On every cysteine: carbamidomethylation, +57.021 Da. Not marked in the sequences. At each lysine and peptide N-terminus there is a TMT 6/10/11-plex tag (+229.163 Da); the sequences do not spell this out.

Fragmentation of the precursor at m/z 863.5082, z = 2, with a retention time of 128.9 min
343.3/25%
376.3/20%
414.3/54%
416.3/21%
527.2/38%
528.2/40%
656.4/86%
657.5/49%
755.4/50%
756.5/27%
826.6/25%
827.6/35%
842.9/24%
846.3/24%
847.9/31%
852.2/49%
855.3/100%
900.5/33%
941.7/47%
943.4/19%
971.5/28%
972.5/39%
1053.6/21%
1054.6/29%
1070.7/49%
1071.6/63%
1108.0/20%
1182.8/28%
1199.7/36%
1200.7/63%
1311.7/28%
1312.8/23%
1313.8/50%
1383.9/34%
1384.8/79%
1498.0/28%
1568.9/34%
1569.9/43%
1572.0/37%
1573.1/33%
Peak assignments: 416.3 = y3 +QLR | 900.5 = y7 | 971.5 = y8 +A | 1070.7 = y9 +V | 1199.7 = y10 +E | 1383.9 = y12 +AL | 343.3 = b1 +L | 414.3 = b2 +A | 527.2 = b3 +L | 656.4 = b4 +E | 755.4 = b5 +V | 826.6 = b6 +A | 1053.6 = b8 +NL | 855.3 = prec-NH3²⁺ | 657.5 = b4 iso1 | 756.5 = b5 iso1
Proposed peptide: LALEVANLQEQLR
Match confidence: 99%
Formula: C73[13C]4H133N20[15N]O23 | Monoisotopic mass: 1724.9988 Da | Mass error: +1.8 ppm | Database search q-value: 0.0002 | Protein match: Uncharacterized protein (PAPYR_11871, A0ABQ8U8E3) | Protein positions: 258-270 | Protein's organism: Paratrimastix pyriformis | Order not fixed by the main ion series: N7-L8, Q9-E10, Q11-R13

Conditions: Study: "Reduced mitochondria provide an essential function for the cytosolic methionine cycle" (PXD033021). Sample source (organism): Paratrimastix pyriformis. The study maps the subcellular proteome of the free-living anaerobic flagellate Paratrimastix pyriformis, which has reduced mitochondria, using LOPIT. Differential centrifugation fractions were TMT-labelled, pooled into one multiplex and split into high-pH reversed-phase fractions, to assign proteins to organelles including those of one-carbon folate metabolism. Conditions of this sample: material: cells; tmt channels: differential centrifugation subcellular fractions (LOPIT). Digestion protease: trypsin. Instrument: Orbitrap Fusion; fragmentation: CID. MS2 resolution: low (0.5 m/z tolerance).